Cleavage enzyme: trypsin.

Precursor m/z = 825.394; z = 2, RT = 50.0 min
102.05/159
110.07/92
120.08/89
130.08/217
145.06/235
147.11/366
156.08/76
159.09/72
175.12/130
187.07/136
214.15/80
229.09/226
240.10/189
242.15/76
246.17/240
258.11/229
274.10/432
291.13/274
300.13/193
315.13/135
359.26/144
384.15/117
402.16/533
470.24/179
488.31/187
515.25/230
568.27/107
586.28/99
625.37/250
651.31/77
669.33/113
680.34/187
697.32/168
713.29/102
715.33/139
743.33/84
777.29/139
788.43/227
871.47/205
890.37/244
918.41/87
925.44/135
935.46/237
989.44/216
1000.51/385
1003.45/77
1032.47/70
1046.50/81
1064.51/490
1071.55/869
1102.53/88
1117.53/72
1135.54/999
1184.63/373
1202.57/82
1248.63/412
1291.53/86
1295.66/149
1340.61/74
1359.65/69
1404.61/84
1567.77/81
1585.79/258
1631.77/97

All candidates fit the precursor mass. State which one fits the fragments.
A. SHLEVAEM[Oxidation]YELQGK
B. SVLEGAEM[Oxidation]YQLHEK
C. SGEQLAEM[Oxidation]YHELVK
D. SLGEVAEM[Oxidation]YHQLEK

C fits best. Matched b and y ions by option: 0 for A, 0 for B, 16 for C and 0 for D.

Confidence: near certain
Peak annotations: 110.07 (imm H); 145.06 (b2); 214.15 (int(QL-CO)); 240.10 (int(EQ-H2O)); 242.15 (int(QL)); 258.11 (int(EQ)); 274.10 (b3); 315.13 (int(GEQ)); 384.15 (b4-H2O); 402.16 (b4); 488.31 (y4); 515.25 (b5); 568.27 (y9^2); 586.28 (b6); 625.37 (y5); 680.34 (y11-NH3^2); 697.32 (b7-H2O); 715.33 (b7); 788.43 (y6); 871.47 (y7-CH4SO); 935.46 (y7); 1000.51 (y8-CH4SO); 1046.50 (y8-H2O); 1064.51 (y8); 1071.55 (y9-CH4SO); 1117.53 (y9-H2O); 1135.54 (y9); 1184.63 (y10-CH4SO); 1248.63 (y10); 1291.53 (b11); 1340.61 (b12-CH4SO); 1359.65 (y11-NH3); 1404.61 (b12)